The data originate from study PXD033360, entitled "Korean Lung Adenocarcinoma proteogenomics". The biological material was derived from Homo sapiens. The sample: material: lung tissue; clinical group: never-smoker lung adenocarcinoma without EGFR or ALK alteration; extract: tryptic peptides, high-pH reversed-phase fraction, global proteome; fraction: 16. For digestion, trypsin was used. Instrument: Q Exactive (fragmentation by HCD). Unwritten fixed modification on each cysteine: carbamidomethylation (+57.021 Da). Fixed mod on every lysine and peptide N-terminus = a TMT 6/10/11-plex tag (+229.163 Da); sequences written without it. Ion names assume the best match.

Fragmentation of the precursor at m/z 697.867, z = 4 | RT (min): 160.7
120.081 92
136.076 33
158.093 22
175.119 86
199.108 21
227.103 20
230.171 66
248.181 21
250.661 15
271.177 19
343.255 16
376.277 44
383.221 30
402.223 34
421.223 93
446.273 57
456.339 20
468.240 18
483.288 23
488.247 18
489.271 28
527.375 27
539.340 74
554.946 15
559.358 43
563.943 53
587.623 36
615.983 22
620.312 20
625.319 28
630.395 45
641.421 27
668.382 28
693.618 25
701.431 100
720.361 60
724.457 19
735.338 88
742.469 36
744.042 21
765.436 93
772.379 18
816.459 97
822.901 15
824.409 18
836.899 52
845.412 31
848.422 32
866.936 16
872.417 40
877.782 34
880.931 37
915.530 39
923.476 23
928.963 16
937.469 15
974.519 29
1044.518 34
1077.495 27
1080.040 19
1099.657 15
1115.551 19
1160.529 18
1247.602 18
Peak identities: 175.119 is y1 +R, 446.273 is y4 +SAL, 559.358 is y5 +L, 630.395 is y6 +A, 701.431 is y7 +A, 816.459 is y8 +D, 915.530 is y9 +V, 1099.657 is y11 +AI, 974.519 is y19++, 250.661 is b2++ +NR, 421.223 is b5++ +PED, 468.240 is b10+++, 845.412 is b13++ +TGE, 563.943 is b13+++, 880.931 is b14++ +A, 587.623 is b14+++, 937.469 is b15++ +I, 625.319 is b15+++, 1044.518 is b17++ +VD, 1080.040 is b18++ +A, 720.361 is b18+++, 1115.551 is b19++ +A, 744.042 is b19+++, 158.093 is y1-NH3, 271.177 is y2-NH3, 483.288 is b2-NH3, 824.409 is b5-NH3, 772.379 is b12-NH3++, 836.899 is b13-NH3++, 872.417 is b14-NH3++, 928.963 is b15-NH3++, 693.618 is precursor-NH3++++, 199.108 is internal PE-CO, 227.103 is internal PE, 136.076 is immonium Y, 230.171 is tag ion
Call: NRPEDYQGGRTGEAIVDAALSALR
Reliability: 99%
Not ruled out: none
Modifications: only the fixed ones
Chemical formula: C115[13C]4H195N36[15N]O40
Monoisotopic mass: 2787.4467 Da
Explained intensity: 59%
Protein match: Protein disulfide-isomerase A6 (PDIA6, Q15084)
Position in protein: 109-132
Species: Homo sapiens
Order taken from the database: N1-R2, P3-D5, Y6-R10, T11-E13, S21-L23